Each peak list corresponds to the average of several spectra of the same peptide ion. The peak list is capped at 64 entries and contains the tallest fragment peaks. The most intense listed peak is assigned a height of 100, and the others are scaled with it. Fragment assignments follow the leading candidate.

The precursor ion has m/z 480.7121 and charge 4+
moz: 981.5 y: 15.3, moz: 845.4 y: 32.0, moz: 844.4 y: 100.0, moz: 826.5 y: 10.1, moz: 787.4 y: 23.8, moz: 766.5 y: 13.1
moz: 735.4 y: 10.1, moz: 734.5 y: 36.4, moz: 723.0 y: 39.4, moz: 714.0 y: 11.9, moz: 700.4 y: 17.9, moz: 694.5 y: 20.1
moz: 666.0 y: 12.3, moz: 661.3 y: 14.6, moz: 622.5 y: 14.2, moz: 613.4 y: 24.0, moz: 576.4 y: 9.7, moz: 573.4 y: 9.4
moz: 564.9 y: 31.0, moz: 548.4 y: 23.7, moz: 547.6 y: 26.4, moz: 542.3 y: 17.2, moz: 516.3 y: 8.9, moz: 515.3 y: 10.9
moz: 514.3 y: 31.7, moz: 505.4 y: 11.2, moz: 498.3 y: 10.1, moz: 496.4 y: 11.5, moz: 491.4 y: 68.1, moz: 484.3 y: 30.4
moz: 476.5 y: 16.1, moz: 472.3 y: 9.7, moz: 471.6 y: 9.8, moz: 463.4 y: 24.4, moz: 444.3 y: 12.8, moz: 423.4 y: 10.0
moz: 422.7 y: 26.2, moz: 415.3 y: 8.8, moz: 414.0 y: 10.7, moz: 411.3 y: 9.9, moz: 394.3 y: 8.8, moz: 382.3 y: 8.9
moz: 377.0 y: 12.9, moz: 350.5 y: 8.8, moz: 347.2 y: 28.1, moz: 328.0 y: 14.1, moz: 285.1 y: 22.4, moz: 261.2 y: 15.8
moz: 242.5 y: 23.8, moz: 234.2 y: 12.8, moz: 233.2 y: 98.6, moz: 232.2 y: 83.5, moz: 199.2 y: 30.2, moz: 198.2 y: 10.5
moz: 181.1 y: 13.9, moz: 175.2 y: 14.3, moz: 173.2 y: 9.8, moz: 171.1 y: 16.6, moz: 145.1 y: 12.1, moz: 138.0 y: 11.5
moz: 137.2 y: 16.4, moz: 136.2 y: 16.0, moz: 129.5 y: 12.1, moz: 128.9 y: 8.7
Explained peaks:
y1: 175.2
y2: 232.2
y3: 347.2
y4: 484.3
y5: 613.4
y6: 700.4
y7: 787.4
y7++: 394.3
y8: 844.4
y8++: 422.7
y9: 981.5
y9++: 491.4
y10++: 564.9
y11++: 622.5
y12++: 666.0
y13++: 694.5
y14++: 723.0
y15++: 766.5
b2: 261.2
b6-NH3: 573.4
a2: 233.2
y8 13C: 845.4
Leading candidate: FIQSGGSDFHGSSEHDGR
Match confidence: 99%
Alternative assignments: none
PTMs: none
Monoisotopic mass: 1918.8194 Da
Intensity explained: 54%
Backbone bonds with an ion: 16 of 17

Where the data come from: Species: Zea mays. How were the ions fragmented? By HCD. Low-resolution MS/MS; allow 0.5 m/z on fragment masses.